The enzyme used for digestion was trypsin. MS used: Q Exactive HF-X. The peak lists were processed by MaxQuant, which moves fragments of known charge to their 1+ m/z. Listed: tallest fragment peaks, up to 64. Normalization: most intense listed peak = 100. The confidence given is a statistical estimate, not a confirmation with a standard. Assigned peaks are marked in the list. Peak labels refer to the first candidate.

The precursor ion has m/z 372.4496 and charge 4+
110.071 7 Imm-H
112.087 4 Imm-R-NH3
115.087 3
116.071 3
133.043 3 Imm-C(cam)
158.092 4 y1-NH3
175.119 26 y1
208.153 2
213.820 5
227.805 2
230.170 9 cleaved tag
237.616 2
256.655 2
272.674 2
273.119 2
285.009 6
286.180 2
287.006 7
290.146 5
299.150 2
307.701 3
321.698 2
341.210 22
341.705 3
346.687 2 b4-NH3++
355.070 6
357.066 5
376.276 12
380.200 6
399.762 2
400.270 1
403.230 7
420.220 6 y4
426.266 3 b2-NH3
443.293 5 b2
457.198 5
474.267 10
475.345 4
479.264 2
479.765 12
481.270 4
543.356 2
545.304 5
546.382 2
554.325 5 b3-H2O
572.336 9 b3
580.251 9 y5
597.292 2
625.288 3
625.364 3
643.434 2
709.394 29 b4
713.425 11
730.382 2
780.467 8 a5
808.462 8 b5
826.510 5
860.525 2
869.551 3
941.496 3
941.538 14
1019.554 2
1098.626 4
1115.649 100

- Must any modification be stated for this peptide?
  Yes, it carries a TMT 6/10/11-plex tag on the N-terminus and carbamidomethylation on C7.

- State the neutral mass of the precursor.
  Taking the proton mass 1.00728 off the m/z and then multiplying by 4 gives 1485.769 Da.

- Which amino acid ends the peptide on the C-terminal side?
  R, arginine.

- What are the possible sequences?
  [+229.1629]-RGEHVVC[+57.0215]GSTR (very strong)